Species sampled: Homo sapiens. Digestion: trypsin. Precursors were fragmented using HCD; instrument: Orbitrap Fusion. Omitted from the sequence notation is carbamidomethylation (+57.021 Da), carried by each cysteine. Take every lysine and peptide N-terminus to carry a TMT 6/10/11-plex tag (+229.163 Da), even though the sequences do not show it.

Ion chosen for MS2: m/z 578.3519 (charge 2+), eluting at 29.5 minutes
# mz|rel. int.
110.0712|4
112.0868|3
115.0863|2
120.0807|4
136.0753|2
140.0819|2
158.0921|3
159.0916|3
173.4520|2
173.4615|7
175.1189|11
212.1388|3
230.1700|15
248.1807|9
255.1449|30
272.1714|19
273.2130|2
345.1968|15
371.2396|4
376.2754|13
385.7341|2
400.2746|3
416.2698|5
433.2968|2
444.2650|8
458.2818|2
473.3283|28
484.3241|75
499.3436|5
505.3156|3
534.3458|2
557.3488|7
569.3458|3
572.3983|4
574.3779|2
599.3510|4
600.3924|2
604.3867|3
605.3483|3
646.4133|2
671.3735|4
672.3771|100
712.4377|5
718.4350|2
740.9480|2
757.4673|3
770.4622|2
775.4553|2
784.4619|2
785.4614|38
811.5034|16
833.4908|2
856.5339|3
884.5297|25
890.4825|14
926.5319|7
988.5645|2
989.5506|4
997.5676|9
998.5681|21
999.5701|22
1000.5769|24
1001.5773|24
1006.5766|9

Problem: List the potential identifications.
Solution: DVLDLVPR
Chance of being right: 0.99

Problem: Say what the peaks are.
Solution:
* 175.1189 = y1
* 272.1714 = y2
* 371.2396 = y3
* 484.3241 = y4
* 599.3510 = y5
* 712.4377 = y6
* 811.5034 = y7
* 345.1968 = b1
* 444.2650 = b2
* 557.3488 = b3
* 672.3771 = b4
* 785.4614 = b5
* 884.5297 = b6
* 158.0921 = y1-NH3
* 255.1449 = y2-NH3
* 416.2698 = a2
* 757.4673 = a5
* 856.5339 = a6
* 569.3458 = p-H2O^2+
* 112.0868 = Imm-R-NH3
* 230.1700 = tag ion

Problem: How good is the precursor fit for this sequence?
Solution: Error in ppm: +2.6 (calculated m/z 578.3504).

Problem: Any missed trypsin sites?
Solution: The peptide contains none.

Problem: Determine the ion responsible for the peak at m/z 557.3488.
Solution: The annotation at m/z 557.3488 is b3, which stands for the first 3 residues (DVL), charge 1+.

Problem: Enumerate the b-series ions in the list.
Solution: b1, b2, b3, b4, b5 and b6.